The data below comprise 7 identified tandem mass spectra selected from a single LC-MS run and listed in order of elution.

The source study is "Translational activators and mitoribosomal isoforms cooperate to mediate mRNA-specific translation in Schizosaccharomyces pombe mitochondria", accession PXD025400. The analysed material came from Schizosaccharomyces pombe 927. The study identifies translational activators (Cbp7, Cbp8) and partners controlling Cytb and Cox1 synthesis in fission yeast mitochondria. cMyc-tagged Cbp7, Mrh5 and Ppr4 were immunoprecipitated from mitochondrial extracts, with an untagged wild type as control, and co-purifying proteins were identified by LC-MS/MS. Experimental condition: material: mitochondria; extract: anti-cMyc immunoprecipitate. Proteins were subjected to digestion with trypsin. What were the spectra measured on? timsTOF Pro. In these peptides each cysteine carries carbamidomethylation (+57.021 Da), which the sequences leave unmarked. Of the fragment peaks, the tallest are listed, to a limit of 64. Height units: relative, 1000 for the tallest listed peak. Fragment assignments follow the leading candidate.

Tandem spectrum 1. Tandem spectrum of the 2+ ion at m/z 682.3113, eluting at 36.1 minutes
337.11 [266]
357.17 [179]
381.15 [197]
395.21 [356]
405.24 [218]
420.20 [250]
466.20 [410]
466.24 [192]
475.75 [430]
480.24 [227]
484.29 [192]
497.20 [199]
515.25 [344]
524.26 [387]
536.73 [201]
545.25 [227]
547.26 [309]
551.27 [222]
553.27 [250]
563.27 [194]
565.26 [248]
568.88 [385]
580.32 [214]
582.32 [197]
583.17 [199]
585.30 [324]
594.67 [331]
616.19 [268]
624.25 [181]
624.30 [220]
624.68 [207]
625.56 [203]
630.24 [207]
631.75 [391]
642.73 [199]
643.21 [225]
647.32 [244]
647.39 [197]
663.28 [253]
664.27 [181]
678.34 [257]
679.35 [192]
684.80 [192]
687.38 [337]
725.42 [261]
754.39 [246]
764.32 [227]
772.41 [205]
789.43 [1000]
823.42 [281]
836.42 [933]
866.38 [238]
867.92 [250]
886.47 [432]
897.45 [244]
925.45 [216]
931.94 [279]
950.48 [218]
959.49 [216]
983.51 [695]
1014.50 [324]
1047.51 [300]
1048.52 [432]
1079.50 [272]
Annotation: 466.20 [y4]; 515.25 [y10-18(2+)]; 524.26 [y10(2+)]; 547.26 [y5-18]; 565.26 [y5]; 678.34 [y6]; 836.42 [y8]; 886.47 [y9-64]; 950.48 [y9]; 983.51 [y10-64]; 1047.51 [y10]
Top candidate: SNDPNGTLVDGM(ox)K
Posterior probability: 0.99
Calculated mass: 1362.6085 Da
Matched intensity: 25%
Source protein: Nuclear envelope protein ndc1 (cut11, O13961)
Order not shown by the fragments: S1-D3, G6-T7, D10-K13

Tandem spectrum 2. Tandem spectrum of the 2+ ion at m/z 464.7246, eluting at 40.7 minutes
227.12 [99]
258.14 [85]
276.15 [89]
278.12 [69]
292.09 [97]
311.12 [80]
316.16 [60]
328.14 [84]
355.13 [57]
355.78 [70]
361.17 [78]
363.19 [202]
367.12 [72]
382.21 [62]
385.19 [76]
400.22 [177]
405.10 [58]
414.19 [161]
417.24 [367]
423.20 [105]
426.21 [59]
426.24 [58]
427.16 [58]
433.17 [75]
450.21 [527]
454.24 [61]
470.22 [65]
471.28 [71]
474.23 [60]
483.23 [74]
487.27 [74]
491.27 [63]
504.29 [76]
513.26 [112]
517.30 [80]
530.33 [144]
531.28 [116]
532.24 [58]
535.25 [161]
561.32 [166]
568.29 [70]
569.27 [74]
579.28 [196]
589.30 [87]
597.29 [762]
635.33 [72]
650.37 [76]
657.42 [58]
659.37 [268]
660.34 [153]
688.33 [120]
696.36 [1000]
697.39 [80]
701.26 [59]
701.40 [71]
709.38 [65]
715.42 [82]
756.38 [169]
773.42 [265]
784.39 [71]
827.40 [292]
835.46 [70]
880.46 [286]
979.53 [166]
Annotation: 258.14 [y2-18]; 276.15 [y2]; 363.19 [y3]; 414.19 [y7(2+)]; 450.21 [y4]; 579.28 [y5-18]; 597.29 [y5]; 696.36 [y6]; 827.40 [y7]
Top candidate: TMVFSSEK
Posterior probability: 0.99
Calculated mass: 927.4372 Da
Matched intensity: 37%
Source protein: Endoplasmic reticulum transmembrane helix translocase (cta4, O14072)
Order not shown by the fragments: E7-K8

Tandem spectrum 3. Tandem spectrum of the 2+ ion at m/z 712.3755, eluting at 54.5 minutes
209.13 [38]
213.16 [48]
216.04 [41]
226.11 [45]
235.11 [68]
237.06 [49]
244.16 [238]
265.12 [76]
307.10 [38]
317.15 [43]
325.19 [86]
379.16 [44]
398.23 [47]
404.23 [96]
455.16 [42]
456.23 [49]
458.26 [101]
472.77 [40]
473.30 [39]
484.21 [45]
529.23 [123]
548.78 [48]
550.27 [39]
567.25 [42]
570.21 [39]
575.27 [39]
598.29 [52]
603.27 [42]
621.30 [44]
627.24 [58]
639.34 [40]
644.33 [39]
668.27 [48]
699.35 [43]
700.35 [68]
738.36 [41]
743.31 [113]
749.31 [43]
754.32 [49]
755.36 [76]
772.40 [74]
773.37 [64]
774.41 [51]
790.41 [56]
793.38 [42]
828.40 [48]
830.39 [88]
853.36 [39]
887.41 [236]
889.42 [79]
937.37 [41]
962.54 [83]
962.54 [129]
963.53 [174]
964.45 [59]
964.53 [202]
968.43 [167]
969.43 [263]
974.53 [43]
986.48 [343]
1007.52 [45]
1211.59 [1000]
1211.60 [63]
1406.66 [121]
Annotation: 213.16 [b2]; 244.16 [y2]; 325.19 [internal-VPQ]; 458.26 [y4]; 644.33 [y6]; 755.36 [y7-18]; 773.37 [y7]; 830.39 [y8]; 887.41 [y9]; 986.48 [y10]; 1211.59 [y12]
Top candidate: IVPQVGGEADVDPK
Posterior probability: 0.99
Calculated mass: 1422.7355 Da
Matched intensity: 40%
Source protein: Cullin-1 (cul1, O13790)
Order not shown by the fragments: I1-V2, P3-Q4, A9-D10, V11-D12, P13-K14

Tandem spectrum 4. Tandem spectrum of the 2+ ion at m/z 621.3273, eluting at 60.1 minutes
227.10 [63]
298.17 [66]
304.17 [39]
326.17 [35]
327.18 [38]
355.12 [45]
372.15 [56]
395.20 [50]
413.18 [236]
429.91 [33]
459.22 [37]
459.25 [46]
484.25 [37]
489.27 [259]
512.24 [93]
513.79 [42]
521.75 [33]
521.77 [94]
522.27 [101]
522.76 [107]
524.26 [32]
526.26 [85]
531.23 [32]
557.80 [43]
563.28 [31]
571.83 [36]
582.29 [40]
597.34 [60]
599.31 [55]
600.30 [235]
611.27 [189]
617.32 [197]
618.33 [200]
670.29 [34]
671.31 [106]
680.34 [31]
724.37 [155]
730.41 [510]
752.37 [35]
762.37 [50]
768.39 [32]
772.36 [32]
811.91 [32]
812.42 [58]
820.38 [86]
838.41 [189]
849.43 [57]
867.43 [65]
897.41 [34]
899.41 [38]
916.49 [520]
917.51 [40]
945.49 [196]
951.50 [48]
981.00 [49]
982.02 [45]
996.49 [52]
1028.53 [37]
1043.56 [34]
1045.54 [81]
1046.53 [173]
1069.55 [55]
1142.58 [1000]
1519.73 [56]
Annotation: 227.10 [internal-PE]; 298.17 [a3]; 326.17 [b3]; 372.15 [internal-QGGE]; 413.18 [internal-PEW]; 489.27 [y5]; 512.24 [b4]; 563.28 [y10-17(2+)]; 599.31 [y6-18]; 600.30 [y6-17]; 617.32 [y6]; 730.41 [y7]; 849.43 [b8-18]; 867.43 [b8]; 916.49 [y8]; 996.49 [b9]; 1045.54 [y9]; 1142.58 [y10]
Top candidate: VPEWIQGGEVK
Posterior probability: 0.99
Calculated mass: 1240.6452 Da
Matched intensity: 54%
Source protein: Enoyl-[acyl-carrier-protein] reductase, mitochondrial (etr1, Q10488)
Order not shown by the fragments: V10-K11

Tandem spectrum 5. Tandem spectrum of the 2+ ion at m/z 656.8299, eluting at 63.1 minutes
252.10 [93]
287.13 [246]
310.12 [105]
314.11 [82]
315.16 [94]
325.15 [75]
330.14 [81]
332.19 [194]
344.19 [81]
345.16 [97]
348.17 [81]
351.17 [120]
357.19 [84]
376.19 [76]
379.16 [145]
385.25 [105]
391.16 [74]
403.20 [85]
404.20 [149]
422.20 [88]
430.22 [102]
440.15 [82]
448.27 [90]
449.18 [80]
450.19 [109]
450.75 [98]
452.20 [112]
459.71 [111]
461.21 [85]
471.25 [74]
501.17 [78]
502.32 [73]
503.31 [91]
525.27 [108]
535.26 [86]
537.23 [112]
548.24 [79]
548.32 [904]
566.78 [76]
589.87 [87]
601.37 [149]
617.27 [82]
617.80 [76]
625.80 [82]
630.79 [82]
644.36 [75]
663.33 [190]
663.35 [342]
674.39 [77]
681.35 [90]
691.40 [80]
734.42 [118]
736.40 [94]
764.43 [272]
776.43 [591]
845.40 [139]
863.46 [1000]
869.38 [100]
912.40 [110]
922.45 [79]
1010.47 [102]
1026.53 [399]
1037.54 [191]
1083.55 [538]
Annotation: 287.13 [b4]; 379.16 [internal-SAGY]; 385.25 [y3]; 422.20 [a5]; 450.19 [b5]; 537.23 [b6]; 548.32 [y4]; 663.35 [y5]; 776.43 [y6]; 863.46 [y7]; 1026.53 [y8]; 1083.55 [y9]
Top candidate: ASAGYSLDYPIR
Posterior probability: 0.99
Calculated mass: 1311.6459 Da
Matched intensity: 47%
Source protein: Actin-related protein 3 (act2, P32390)
Order not shown by the fragments: A1-A3, P10-R12

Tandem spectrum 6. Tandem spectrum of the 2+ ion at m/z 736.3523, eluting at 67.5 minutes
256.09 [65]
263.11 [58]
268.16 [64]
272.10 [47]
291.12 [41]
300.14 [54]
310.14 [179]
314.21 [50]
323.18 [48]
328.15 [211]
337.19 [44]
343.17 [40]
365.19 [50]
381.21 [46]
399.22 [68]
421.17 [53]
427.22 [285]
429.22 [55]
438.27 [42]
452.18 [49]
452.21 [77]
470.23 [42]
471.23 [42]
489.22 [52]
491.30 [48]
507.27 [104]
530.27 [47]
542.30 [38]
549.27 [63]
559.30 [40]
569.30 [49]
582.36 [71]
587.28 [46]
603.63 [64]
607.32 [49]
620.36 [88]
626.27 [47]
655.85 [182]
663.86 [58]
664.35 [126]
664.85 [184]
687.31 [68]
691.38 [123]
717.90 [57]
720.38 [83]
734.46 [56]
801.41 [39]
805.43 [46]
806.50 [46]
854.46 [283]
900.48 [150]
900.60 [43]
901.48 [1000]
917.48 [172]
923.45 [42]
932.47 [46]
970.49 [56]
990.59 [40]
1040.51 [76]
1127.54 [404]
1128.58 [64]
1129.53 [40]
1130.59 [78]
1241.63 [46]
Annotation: 507.27 [y4]; 620.36 [y5]; 691.38 [y6]; 854.46 [y7]; 1040.51 [y9]; 1127.54 [y10]
Top candidate: AAAMSADYAIGQFR
Posterior probability: 0.90
Calculated mass: 1470.6925 Da
Matched intensity: 18%
Source protein: Phospholipid-transporting ATPase dnf2 (dnf2, Q09891)
Order not shown by the fragments: A1-M4, A6-D7, G11-R14

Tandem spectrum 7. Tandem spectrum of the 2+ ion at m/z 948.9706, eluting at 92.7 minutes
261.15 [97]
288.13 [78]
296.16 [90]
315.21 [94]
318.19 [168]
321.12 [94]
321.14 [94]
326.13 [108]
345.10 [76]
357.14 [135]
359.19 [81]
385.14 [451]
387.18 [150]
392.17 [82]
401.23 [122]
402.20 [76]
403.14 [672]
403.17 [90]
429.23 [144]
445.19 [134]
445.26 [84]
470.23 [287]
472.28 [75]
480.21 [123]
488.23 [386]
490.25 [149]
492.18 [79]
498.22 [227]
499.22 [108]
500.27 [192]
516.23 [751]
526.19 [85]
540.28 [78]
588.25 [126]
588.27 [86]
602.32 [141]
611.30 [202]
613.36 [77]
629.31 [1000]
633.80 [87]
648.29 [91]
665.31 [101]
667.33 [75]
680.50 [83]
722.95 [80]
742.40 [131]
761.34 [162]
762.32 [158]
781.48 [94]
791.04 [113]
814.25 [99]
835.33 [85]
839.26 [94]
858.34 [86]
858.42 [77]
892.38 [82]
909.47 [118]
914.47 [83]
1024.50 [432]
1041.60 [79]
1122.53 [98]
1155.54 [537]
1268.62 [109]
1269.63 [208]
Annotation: 385.14 [b4-18]; 403.14 [b4]; 488.23 [a5]; 492.18 [internal-DDNF]; 498.22 [b5-18]; 516.23 [b5]; 611.30 [b6-18]; 629.31 [b6]; 742.40 [b7]; 909.47 [y8]; 1024.50 [y9]; 1155.54 [y10]; 1268.62 [y11]
Top candidate: EASDIILMDDNFSSIVK
Posterior probability: 0.90
Calculated mass: 1895.9186 Da
Matched intensity: 48%
Source protein: Calcium-transporting ATPase 2 (pmc1, Q9HDW7)
Order not shown by the fragments: E1-D4, D10-K17